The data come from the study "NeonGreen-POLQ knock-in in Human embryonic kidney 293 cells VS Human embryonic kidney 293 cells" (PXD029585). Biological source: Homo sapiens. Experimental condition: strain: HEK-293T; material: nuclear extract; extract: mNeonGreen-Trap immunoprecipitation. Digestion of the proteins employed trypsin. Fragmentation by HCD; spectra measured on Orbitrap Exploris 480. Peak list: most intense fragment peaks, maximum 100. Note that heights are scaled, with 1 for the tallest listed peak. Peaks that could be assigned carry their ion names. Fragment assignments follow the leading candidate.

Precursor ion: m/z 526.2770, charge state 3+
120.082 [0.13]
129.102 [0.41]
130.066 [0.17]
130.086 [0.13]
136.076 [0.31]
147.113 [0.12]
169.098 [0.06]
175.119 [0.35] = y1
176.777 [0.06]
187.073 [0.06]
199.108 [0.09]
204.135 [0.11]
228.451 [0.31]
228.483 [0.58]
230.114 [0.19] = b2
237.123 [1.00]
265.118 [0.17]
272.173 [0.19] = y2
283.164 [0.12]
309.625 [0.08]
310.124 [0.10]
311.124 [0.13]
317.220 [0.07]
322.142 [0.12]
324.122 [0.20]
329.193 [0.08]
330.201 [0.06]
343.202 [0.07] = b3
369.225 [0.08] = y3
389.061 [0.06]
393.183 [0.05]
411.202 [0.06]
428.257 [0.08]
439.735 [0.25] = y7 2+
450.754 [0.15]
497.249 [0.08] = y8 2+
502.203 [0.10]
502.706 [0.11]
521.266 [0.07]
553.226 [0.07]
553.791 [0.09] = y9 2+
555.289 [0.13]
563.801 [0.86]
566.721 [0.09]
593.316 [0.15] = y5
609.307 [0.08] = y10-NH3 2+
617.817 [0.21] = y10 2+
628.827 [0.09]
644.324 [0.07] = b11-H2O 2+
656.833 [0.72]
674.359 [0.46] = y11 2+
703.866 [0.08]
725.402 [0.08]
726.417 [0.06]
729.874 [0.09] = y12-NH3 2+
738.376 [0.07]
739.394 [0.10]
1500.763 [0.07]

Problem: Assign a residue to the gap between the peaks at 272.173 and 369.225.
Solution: A difference of 97.052 is observed; it matches proline (P), residue mass 97.053.

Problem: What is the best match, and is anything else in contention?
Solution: TQLQLDERSHPPR
Confidence: 0.99

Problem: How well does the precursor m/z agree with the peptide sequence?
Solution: Calc. m/z 526.2779, error -1.6 ppm.

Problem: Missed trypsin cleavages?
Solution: Missed after R8; count 1.

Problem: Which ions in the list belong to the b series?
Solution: b2 and b3.

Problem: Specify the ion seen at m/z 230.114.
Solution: The ion b2 gives the peak at m/z 230.114; it corresponds to the first 2 residues (TQ), charge 1+.